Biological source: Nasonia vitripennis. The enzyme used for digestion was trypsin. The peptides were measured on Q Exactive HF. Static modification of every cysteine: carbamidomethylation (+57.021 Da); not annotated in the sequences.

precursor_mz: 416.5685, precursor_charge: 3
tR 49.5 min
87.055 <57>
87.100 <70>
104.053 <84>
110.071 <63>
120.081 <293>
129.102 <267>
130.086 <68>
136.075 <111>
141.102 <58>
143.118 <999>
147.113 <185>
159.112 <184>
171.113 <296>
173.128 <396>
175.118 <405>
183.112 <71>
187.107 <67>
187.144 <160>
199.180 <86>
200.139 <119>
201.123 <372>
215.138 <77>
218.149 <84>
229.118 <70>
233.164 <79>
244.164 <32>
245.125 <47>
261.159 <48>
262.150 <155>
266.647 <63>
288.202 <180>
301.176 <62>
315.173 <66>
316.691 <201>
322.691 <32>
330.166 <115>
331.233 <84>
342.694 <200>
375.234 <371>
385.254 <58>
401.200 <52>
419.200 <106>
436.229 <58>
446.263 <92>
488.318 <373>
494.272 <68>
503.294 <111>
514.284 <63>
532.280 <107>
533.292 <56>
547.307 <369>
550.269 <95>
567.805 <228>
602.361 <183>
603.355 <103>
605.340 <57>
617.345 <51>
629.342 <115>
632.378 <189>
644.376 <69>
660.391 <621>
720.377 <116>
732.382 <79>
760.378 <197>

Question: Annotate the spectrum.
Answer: y1 at 175.12; y4 at 488.32; y3 at 375.23; F immonium at 120.08; y9++ at 567.81; b6 at 760.38; y2 at 262.15; b5 at 629.34; int FRD at 419.20; M immonium at 104.05; a2 at 233.16; a6 at 732.38; y8++ at 494.27; b5++ at 315.17; b4++ at 266.65; y5-H2O++ at 301.18; b2 at 261.16; y2-NH3 at 245.13

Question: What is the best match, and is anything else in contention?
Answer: IFRDPMIISR
Conf.: secure
Probable co-eluting peptide: GIITDLAK [z=2] - y1 at 147.11; b2 at 171.11; y2 at 218.15; y3 at 331.23; y4 at 446.26; y5 at 547.31; y6 at 660.39